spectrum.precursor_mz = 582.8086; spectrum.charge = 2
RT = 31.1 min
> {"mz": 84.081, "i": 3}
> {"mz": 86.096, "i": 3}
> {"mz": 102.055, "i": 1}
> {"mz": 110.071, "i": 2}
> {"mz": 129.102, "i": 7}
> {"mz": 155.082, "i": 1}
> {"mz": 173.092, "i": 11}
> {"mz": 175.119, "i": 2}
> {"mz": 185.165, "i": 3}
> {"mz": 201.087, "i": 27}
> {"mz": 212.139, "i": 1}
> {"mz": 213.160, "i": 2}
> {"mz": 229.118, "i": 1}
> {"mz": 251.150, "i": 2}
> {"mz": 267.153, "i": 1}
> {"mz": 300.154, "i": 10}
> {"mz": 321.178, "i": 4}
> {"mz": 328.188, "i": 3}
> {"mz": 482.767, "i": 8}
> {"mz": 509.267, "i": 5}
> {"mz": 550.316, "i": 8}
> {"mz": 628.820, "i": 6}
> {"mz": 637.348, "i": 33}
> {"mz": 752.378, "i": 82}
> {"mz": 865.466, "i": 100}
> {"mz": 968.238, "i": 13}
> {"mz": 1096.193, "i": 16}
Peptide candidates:
  AEVLDSTKSSK - firm, 99%
Modifications: none | Chemical formula: C48H85N13O20 | Calculated mass: 1163.6034 Da | Precursor mass error: -0.6 ppm | Share of listed intensity explained: 87% | Cleavages seen: 6 of 10
Peaks accounted for:
imm(K-NH3): 84.081
imm(L/I): 86.096
imm(E): 102.055
y1-H2O: 129.102
a2: 173.092
int(VL-CO): 185.165
b2: 201.087
int(VL): 213.160
int(EV): 229.118
y5-NH3++: 267.153
b3: 300.154
y3: 321.178
int(VLD): 328.188
y9++: 482.767
y5: 550.316
y6: 637.348
y7: 752.378
y8: 865.466

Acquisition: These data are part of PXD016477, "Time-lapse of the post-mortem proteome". Organism(s): Mus musculus. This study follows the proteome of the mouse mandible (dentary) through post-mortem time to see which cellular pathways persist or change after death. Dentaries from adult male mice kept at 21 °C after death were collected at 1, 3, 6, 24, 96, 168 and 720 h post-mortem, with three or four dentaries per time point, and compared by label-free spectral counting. Sample conditions: strain: CBB6F1; material: mandible (dentary); genotype: wild type; treatment: post-mortem at 21 °C; time: 24 h post-mortem. The proteins had been digested by trypsin. Which instrument? Q Exactive.